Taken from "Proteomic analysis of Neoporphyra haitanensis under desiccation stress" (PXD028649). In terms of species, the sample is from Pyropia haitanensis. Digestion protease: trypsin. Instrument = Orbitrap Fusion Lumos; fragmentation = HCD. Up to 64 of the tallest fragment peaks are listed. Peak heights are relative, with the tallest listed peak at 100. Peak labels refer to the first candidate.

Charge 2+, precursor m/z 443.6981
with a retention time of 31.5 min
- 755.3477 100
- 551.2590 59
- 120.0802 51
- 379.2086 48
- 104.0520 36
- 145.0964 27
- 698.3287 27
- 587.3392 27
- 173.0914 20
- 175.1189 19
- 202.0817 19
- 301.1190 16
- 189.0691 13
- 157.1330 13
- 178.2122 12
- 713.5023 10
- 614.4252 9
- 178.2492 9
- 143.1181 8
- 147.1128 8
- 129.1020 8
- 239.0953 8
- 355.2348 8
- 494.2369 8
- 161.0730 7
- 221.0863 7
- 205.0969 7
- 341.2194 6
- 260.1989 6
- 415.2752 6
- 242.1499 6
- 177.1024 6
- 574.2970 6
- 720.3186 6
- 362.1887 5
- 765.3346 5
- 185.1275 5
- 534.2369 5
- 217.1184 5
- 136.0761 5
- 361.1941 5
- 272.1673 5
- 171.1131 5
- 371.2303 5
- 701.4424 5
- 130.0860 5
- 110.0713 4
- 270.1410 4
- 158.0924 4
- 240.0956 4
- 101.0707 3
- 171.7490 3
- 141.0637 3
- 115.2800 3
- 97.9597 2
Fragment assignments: 175.1189 (y1 +R); 379.2086 (y3 +GF); 494.2369 (y4 +D); 551.2590 (y5 +G); 698.3287 (y6 +F); 755.3477 (y7 +G); 189.0691 (b2 +MG); 158.0924 (y1-NH3); 534.2369 (y5-NH3); 161.0730 (a2); 177.1024 (internal-GF-CO); 205.0969 (internal-GF); 104.0520 (M immonium); 120.0802 (F immonium)
Likeliest peptide: MGFGDGFR (confident)
Modified residues: none
Monoisotopic mass: 885.3803 Da
Precursor error: +1.5 ppm
Bond coverage: 6 of 7